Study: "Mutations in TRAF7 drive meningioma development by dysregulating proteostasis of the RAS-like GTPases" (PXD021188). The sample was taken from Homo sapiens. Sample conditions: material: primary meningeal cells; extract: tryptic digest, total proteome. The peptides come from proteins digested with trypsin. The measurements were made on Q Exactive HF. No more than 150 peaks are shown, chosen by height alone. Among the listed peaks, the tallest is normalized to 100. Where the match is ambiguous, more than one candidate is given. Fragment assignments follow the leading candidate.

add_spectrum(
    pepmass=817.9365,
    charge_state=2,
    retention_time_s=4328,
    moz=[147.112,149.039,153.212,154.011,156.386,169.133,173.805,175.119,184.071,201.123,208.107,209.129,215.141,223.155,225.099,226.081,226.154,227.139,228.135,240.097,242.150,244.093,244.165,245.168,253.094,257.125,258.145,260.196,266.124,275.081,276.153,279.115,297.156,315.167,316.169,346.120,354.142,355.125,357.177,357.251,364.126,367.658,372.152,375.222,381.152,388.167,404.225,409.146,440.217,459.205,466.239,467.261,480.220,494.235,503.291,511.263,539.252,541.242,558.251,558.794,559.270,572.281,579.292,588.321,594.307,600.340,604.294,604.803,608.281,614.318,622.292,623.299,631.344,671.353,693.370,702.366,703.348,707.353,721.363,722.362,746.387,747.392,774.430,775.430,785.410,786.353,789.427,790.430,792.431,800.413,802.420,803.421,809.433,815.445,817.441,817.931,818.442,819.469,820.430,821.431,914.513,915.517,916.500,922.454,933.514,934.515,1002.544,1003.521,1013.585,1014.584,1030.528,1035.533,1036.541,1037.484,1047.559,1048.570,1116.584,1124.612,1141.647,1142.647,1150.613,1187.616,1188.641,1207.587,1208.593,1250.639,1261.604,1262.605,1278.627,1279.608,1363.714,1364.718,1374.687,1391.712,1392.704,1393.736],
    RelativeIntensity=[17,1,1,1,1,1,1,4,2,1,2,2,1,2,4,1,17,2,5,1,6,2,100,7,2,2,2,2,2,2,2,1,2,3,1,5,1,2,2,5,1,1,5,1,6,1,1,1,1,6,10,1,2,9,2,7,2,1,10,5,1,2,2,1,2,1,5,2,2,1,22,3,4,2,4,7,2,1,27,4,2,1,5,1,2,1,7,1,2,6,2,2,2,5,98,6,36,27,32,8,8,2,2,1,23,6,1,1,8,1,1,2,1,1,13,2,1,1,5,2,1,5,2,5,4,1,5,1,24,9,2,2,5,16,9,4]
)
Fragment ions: y1 (147.112), y2 (244.165), y3 (357.251), y5 (588.321), y6 (702.366), y7 (815.445), y8 (914.513), y9 (1013.585), y10 (1141.647), y12 (1393.736), b2 (242.150), b3 (357.177), b4 (494.235), b5 (622.292), b6 (721.363), b7 (820.430), b8 (933.514), b8^2 (467.261), b9 (1047.559), b10 (1207.587), b10^2 (604.294), b11 (1278.627), b12 (1391.712), y2-H2O (226.154), y2-NH3 (227.139), y10-NH3 (1124.612), y11-NH3^2 (631.344), b6-H2O (703.348), b7-H2O (802.420), b9-NH3 (1030.528), b11-NH3 (1261.604), b12-NH3 (1374.687), a4 (466.239), a6 (693.370), a7 (792.431), a11 (1250.639), a12 (1363.714), prec-NH3^2 (809.433), int(DH-CO) (225.099), int(QV) (228.135), int(QD) (244.093), int(DH) (253.094), int(HQ) (266.124), int(NC(cam)) (275.081), int(NC(cam)A) (346.120), int(QDH) (381.152), int(INC(cam)) (388.167), int(INC(cam)A) (459.205), int(DHQV) (480.220), y2 M+1 (245.168), b5 M+1 (623.299), b6 M+1 (722.362), b7-H2O M+1 (803.421), b7 M+1 (821.431), y8 M+1 (915.517), b8 M+1 (934.515), y9 M+1 (1014.584), b9 M+1 (1048.570), y10 M+1 (1142.647), b10 M+1 (1208.593), b11-NH3 M+1 (1262.605), a12 M+1 (1364.718), b12 M+1 (1392.704)
Candidate: IQDHQVVINC(cam)AIPK 99%
Mods: carbamidomethylation on C10
Elemental formula: C71H119N21O21S
Theoretical neutral mass: 1633.8610 Da
Mass error: -1.6 ppm
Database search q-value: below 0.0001
Source protein: Protein enabled homolog (ENAH, Q8N8S7)
Residues: 53-66
Organism: Homo sapiens
Neutral mass: 1633.858 Da